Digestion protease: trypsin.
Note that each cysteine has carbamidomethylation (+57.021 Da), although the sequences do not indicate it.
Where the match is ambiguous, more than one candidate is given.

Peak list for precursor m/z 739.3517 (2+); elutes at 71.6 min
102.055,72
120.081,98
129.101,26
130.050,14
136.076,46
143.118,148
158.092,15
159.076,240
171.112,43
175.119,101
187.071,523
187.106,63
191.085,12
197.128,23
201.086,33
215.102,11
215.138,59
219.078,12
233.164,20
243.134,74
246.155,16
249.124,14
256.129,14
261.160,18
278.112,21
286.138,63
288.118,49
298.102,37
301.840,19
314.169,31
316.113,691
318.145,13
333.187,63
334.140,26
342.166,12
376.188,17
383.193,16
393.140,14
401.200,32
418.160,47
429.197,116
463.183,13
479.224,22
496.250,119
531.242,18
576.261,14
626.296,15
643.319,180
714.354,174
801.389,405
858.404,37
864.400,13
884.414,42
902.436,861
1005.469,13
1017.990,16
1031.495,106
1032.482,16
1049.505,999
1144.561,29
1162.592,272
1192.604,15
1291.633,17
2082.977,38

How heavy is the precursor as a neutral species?
Neutral mass = 2 × (m/z − 1.00728) = 1476.689 Da.

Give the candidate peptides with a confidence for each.
DAELFTSAFYSAR (secure)

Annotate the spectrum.
1049.51 = y_9, 902.44 = y_8, 316.11 = b_3, 187.07 = b_2, 801.39 = y_7, 1162.59 = y_10, 159.08 = a_2, 643.32 = y_5, 714.35 = y_6, 496.25 = y_4, 429.20 = b_4, 1031.50 = y_9-H2O, 175.12 = y_1, 120.08 = F immonium, 243.13 = internal EL, 102.06 = E immonium, 333.19 = y_3, 215.14 = internal EL-CO, 288.12 = a_3, 136.08 = Y immonium, 298.10 = b_3-H2O, 201.09 = internal AE, 401.20 = y_7^2, 314.17 = internal AEL, 479.22 = y_4-NH3, 233.16 = internal LF-CO, 261.16 = internal LF, 1291.63 = y_11, 1032.48 = y_9-NH3, 246.16 = y_2, 158.09 = y_1-NH3, 626.30 = y_5-NH3, 576.26 = b_5, 249.12 = internal FT

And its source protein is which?
Peptidase A1 domain-containing protein (SMACR_07843, A0A8S8ZLD4), residues 259 to 271.

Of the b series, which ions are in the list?
b2, b3, b4 and b5.